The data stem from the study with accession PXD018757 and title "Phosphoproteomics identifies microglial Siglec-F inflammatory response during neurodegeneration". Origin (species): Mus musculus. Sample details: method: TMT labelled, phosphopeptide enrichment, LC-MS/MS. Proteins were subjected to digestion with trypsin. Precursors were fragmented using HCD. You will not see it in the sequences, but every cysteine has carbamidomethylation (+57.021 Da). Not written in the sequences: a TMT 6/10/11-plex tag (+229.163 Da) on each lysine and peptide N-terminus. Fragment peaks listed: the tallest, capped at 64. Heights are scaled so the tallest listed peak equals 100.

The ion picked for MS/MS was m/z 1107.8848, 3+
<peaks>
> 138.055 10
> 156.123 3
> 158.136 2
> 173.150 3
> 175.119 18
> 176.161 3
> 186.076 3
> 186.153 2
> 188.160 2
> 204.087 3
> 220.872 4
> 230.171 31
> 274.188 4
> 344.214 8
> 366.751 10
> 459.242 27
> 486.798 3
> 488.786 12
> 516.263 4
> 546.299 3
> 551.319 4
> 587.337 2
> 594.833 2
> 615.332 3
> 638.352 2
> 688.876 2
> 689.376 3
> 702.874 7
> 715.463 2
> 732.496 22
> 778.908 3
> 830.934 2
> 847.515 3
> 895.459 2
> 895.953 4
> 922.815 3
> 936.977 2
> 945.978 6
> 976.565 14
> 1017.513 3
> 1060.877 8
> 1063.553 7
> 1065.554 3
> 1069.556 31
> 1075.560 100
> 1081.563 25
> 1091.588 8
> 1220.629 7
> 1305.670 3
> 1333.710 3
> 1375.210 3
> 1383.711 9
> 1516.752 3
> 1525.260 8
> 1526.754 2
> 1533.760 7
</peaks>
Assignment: NDGVKESSES(ph)TNTTIEDEDTKVR - 0.35; or NDGVKESSESTNT(ph)TIEDEDTKVR - 0.30; or NDGVKESSEST(ph)NTTIEDEDTKVR - 0.25; or NDGVKESSESTNTT(ph)IEDEDTKVR - 0.10
Localization is not certain.
Source protein: Calcium/calmodulin-dependent protein kinase type II subunit alpha (Camk2a, P11798); Position in protein: 324-346; Measured neutral mass: 3320.633 Da
Fragment annotation for the leading candidate: 230.171 [whole tag]; 459.242 [b2]; 732.496 [y4]; 175.119 [y1]; 976.565 [y6]; 488.786 [y6++]; 366.751 [y4++]; 344.214 [b1]; 1091.588 [y7]; 1220.629 [y8]; 702.874 [b9++]; 945.978 [b14-H3PO4++]; 551.319 [b6++]; 516.263 [b3]; 274.188 [y2]; 847.515 [y5]; 546.299 [y7++]; 1333.710 [y9]; 615.332 [b4]; 486.798 [b5++]; 638.352 [b8++]; 587.337 [a4]; 715.463 [y4-NH3]; 895.459 [b13-H3PO4++]; 594.833 [b7++]